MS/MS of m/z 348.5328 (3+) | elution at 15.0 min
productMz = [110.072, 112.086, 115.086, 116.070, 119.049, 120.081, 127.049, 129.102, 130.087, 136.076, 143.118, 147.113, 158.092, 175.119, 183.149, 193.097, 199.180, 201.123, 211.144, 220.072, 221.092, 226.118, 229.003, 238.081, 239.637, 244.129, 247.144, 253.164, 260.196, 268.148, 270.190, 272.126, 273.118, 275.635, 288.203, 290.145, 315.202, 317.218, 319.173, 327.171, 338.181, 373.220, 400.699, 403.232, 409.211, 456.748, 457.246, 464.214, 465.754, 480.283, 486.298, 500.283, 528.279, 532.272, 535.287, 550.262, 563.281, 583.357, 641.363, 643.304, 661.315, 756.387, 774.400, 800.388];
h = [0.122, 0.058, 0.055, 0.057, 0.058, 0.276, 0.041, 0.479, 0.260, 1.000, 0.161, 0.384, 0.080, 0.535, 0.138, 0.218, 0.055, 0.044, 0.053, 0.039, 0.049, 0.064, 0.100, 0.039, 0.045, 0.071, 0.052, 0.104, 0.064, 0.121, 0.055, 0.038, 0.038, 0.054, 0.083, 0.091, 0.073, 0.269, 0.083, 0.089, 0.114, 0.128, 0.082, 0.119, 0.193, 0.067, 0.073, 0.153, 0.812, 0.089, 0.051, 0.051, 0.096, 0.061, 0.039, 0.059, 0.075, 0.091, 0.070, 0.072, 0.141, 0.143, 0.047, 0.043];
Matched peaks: 112.086 [immonium R-NH3], 158.092 [y(1)-NH3], 175.119 [y(1)], 199.180 [a(2)], 273.118 [y(2)-NH3], 290.145 [y(2)], 400.699 [y(6)-NH3²⁺], 403.232 [y(3)], 409.211 [y(6)²⁺], 456.748 [y(7)-H2O²⁺], 457.246 [y(7)-H2O²⁺ 13C], 465.754 [y(7)²⁺], 528.279 [int LREE], 532.272 [y(4)], 641.363 [b(5)], 643.304 [y(5)-H2O], 661.315 [y(5)], 800.388 [y(6)-NH3]
ID: LLREELDR
Conf.: 0.99
Other candidates: none in contention
Elemental formula: C44H78N14O15 | Monoisotopic mass: 1042.5771 Da | Precursor mass error: -0.5 ppm | Matched intensity: 31% | Backbone bonds with an ion: 7 of 7 | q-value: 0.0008 | Protein match: Transcription elongation factor GreA (greA, Q9KU89) | Order not shown by the fragments: none
Likely interfering peptide: GYKDVYGIK/3 at m/z 348.19, with 147.113 [y(1)], 221.092 [b(2)], 260.196 [y(2)], 317.218 [y(3)], 464.214 [b(4)], 480.283 [y(4)], 563.281 [b(5)]

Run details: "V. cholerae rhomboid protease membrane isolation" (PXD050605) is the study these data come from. Sample origin: Vibrio cholerae O1 biovar El Tor str. N16961. Cells lysed by French Press, membranes pelleted by ultracentrifugation, SDS-PAGE gel cut into 10 bands, in-gel trypsin digestion, nanoLC-MS/MS on Orbitrap Fusion Lumos, data-dependent acquisition. Protease for the digest: trypsin. Instrument: Orbitrap Fusion Lumos.